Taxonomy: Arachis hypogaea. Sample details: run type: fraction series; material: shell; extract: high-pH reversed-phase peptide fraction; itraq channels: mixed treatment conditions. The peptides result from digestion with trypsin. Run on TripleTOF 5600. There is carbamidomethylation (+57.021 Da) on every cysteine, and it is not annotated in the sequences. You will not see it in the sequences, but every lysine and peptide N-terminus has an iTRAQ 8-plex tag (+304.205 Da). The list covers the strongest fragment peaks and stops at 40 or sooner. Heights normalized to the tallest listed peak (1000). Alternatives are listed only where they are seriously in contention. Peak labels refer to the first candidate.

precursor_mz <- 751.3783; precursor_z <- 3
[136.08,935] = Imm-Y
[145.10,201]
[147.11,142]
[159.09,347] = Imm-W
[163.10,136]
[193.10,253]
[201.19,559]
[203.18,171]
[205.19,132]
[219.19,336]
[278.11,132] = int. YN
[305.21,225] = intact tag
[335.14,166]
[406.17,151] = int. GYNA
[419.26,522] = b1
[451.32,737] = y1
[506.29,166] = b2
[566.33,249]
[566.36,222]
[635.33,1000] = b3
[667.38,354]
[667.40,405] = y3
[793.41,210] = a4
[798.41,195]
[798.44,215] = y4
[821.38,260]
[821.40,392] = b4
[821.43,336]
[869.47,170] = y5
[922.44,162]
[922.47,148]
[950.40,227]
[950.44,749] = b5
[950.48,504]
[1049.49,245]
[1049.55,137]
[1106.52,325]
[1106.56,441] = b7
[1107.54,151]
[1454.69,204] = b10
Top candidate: NSEWEVGYNAMTDK
ID confidence: high
Other candidates: none
PTMs: only the fixed ones; Elemental formula: C84[13C]14H150N24[15N]2O32S; Calculated mass: 2251.1041 Da; Explained intensity: 56%; Bond coverage: 10 of 13; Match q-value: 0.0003; Source protein: RuBisCO large subunit-binding protein subunit alpha (Ahy_A03g016918, A0A445E4X3); Species: Arachis hypogaea; Precursor neutral mass: 2251.113 Da; Residues the ladder does not order: V6-G7, Y8-N9, T12-D13